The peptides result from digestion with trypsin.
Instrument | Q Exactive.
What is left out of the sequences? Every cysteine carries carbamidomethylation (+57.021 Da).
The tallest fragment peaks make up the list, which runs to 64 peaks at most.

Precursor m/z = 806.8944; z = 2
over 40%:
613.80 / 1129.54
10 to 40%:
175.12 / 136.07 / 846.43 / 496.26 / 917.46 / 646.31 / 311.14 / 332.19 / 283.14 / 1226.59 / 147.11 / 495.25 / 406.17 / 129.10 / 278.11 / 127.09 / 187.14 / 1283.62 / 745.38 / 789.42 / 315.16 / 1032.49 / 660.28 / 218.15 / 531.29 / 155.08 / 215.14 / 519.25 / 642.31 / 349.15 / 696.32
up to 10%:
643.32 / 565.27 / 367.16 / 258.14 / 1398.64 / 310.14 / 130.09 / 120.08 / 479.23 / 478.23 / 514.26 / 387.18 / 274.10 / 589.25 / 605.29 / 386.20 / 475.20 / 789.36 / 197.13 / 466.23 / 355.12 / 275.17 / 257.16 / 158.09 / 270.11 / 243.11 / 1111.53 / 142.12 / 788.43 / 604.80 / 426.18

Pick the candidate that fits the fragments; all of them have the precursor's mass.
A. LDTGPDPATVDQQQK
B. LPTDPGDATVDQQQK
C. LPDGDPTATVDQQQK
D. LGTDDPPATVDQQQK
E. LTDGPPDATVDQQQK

Selected: E, LTDGPPDATVDQQQK. Matched b and y fragment ions: 15 for A, 9 for B, 8 for C, 11 for D and 18 for E.

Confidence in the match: confident
Ions assigned: y11(2+) at 613.80 | y10 at 1129.54 | y7 at 846.43 | y8 at 917.46 | y5 at 646.31 | y11 at 1226.59 | y1 at 147.11 | y1-H2O at 129.10 | int GP-CO at 127.09 | a2 at 187.14 | y12 at 1283.62 | y6 at 745.38 | y9 at 1032.49 | y4 at 531.29 | int GP at 155.08 | b2 at 215.14 | y12(2+) at 642.31 | b7 at 696.32 | y10(2+) at 565.27 | int DGPP at 367.16 | y2-NH3 at 258.14 | y13 at 1398.64 | int PPD at 310.14 | y1-NH3 at 130.09 | y4-NH3 at 514.26 | b4 at 387.18 | int TDG at 274.10 | y11-NH3(2+) at 605.29 | y3-NH3 at 386.20 | b2-H2O at 197.13 | b5-H2O at 466.23 | y2 at 275.17 | y2-H2O at 257.16 | int DGP at 270.11 | y10-H2O at 1111.53 | y11-H2O(2+) at 604.80